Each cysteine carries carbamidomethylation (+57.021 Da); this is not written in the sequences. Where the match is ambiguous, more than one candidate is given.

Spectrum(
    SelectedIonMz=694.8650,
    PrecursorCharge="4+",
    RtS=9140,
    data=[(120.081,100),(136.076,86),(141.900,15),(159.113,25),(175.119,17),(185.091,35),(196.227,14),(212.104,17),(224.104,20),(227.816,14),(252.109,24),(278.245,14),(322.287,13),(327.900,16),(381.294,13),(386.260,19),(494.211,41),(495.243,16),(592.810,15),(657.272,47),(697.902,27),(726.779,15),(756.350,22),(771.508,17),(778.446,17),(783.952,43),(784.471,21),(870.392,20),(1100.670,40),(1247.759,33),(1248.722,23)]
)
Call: NHNQYVNPSGVATFFESIKEILLR 90%
Calculated mass: 2775.4344 Da
Mass error: -1.3 ppm
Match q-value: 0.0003
Neutral mass: 2775.431 Da
Identified fragments: 120.081 [immonium F] | 136.076 [immonium Y] | 175.119 [y1] | 185.091 [internal PS] | 212.104 [internal NP] | 252.109 [b2] | 386.260 [y6 2+] | 494.211 [b4] | 657.272 [b5] | 697.902 [y11 2+] | 756.350 [b6] | 771.508 [y6] | 783.952 [y13 2+] | 870.392 [b7] | 1100.670 [y9] | 1247.759 [y10]

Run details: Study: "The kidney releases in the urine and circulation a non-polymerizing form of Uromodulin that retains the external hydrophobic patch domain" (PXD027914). Sampled organism(s): Homo sapiens. Experimental condition: material: urine; method: Orbitrap Exploris 480, FAIMS 3 compensation voltages, 180 min gradient. Proteins were digested with trypsin. Acquired with HCD fragmentation.